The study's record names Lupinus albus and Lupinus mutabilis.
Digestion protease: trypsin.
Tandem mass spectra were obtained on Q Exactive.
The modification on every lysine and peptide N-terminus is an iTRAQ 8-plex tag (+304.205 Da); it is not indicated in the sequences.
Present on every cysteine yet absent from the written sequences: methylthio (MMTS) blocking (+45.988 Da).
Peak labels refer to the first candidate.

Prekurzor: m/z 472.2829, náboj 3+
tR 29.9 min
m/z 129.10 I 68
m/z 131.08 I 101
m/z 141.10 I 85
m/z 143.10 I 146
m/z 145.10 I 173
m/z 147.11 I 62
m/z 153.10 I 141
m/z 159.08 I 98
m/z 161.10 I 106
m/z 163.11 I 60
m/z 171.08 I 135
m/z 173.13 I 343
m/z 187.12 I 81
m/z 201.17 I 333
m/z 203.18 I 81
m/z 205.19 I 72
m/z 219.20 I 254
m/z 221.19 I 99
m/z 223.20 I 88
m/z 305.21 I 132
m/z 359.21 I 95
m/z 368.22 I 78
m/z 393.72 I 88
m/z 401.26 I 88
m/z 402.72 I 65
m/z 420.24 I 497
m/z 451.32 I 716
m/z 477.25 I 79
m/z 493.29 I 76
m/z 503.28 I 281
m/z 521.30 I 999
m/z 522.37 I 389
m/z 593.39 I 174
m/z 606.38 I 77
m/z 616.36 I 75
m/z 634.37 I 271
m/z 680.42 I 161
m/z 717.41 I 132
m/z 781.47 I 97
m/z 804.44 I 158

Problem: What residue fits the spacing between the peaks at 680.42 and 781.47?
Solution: Gap: 101.05 | Match: threonine (T) | Residue mass: 101.05

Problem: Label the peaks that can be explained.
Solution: y(1) +K (451.32); y(3) +AA (593.39); y(4) +S (680.42); y(5) +T (781.47); b(1) +D (420.24); b(3) +TI (634.37); b(2)-H2O (503.28); b(3)-H2O (616.36); b(4)-H2O (717.41); b(5)-H2O (804.44); a(2) (493.29); a(3) (606.38)

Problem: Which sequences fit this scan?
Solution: DTITSAAK, probability 99%

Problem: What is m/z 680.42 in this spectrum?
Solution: The peak at m/z 680.42 is the ion y(4), which here means the last 4 residues (SAAK), charge 1+.

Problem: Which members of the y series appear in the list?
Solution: y1, y3, y4 and y5.

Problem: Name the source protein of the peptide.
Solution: Seed biotin-containing protein SBP65 (Lalb_Chr22g0356841, A0A6A4NGK3, Lupinus albus), residues 279 to 286; the same sequence is also encoded elsewhere (other genes: 1).

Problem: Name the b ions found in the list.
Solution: b1 and b3.